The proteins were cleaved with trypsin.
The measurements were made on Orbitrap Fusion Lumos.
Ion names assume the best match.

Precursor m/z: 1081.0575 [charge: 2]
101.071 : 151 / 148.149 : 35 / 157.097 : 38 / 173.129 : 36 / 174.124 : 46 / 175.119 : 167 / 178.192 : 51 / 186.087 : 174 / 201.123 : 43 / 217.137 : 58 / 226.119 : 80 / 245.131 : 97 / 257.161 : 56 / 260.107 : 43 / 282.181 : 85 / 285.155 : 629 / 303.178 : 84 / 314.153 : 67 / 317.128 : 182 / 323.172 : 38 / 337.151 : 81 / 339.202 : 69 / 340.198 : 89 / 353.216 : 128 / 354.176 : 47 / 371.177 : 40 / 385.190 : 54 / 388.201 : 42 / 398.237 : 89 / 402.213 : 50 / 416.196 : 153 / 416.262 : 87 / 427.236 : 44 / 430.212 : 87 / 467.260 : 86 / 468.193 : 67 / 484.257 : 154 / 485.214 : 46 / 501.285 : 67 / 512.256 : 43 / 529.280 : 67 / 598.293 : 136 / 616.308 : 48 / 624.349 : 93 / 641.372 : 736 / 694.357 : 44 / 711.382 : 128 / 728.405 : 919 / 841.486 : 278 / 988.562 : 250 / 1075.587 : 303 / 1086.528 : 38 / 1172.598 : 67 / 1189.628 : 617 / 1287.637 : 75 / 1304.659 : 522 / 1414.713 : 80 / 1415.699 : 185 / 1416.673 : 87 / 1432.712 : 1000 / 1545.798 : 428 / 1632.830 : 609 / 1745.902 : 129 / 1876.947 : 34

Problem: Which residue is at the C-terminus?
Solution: Arginine (R).

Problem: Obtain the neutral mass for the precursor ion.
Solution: The expression (m/z − 1.00728) × 2 evaluates to 2160.100 Da.

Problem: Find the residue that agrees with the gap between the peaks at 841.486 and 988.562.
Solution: A residue mass of 147.068, that of phenylalanine (F), matches the observed gap of 147.076.

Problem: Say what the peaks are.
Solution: 175.119 y1+; 303.178 y2+; 416.262 y3+; 641.372 y5+; 728.405 y6+; 841.486 y7+; 988.562 y8+; 1075.587 y9+; 1189.628 y10+; 1304.659 y11+; 1432.712 y12+; 1545.798 y13+; 1632.830 y14+; 1745.902 y15+; 1876.947 y16+; 157.097 b2+; 285.155 b3+; 416.196 b4+; 529.280 b5+; 616.308 b6+; 1086.528 b10+; 624.349 y5-NH3+; 1172.598 y10-NH3+; 1287.637 y11-NH3+; 1414.713 y12-H2O+; 512.256 b5-NH3+; 598.293 b6-H2O+; 711.382 b7-H2O+; 1415.699 b13-H2O+; 1416.673 b13-NH3+; 257.161 a3+; 388.201 a4+; 501.285 a5+; 173.129 int LS-CO; 186.087 int GQ; 201.123 int LS; 217.137 int ML-CO; 226.119 int PQ; 245.131 int ML; 260.107 int QM; 317.128 int GQM; 339.202 int PQL; 430.212 int GQML; 467.260 int PQLQ; 101.071 imm. Q

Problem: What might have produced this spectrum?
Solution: VGQMLSIQDNSFISPQLQR 0.99

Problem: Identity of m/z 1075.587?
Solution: Assignment for m/z 1075.587: y9+, i.e. the last 9 residues (SFISPQLQR), charge 1+.

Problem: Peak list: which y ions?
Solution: y1, y2, y3, y5, y6, y7, y8, y9, y10, y11, y12, y13, y14, y15 and y16.

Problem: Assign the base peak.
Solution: At m/z 1432.712 the ion is y12+, which denotes the last 12 residues (QDNSFISPQLQR), charge 1+.